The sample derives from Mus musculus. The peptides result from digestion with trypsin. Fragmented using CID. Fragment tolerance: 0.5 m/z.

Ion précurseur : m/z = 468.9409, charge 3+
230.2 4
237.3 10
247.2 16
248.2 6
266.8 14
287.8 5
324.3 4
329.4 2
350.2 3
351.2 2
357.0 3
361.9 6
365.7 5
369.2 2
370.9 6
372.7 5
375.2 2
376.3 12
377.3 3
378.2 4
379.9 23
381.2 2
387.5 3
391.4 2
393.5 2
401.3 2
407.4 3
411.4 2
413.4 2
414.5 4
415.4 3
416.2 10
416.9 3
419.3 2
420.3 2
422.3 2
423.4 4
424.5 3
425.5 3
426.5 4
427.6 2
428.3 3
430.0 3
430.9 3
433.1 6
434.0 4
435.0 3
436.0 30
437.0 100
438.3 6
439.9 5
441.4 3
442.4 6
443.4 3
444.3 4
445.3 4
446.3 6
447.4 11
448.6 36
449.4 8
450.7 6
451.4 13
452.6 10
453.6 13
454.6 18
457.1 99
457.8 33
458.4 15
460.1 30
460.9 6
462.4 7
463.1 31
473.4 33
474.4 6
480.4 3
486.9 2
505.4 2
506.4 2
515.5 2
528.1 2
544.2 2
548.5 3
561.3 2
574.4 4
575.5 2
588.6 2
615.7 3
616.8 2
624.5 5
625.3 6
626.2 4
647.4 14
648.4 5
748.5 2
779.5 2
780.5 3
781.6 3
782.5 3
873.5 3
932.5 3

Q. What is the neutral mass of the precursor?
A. Computed: 1403.801 Da. Method: (m/z − 1.00728) × 3.

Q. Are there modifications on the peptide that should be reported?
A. Yes. On the peptide: a TMT 6/10/11-plex tag on K2 and a TMT 6/10/11-plex tag on K9.

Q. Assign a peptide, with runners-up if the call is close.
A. SK[TMT6plex]SDPSTPK[TMT6plex]
Estimated confidence: 0.95

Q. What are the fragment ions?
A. y2++ = 237.3; b3++ = 266.8; y1 = 376.3; y1 isotope = 377.3; y5++ = 379.9; b6++ = 416.2; y6++ = 437.0; b2 = 445.3; b7-H2O++ = 457.8; precursor-H2O+++ = 463.1; y2 = 473.4; y2 isotope = 474.4; y3 = 574.4; y3 isotope = 575.5; b4 = 647.4; b4 isotope = 648.4; y6 = 873.5; b7 = 932.5

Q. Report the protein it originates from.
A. Ribosomal L1 domain-containing protein 1 (Rsl1d1, Q8BVY0), residues 379 to 387.

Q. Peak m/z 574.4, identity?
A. Assignment for m/z 574.4: y3, i.e. the last 3 residues (TPK), charge 1+.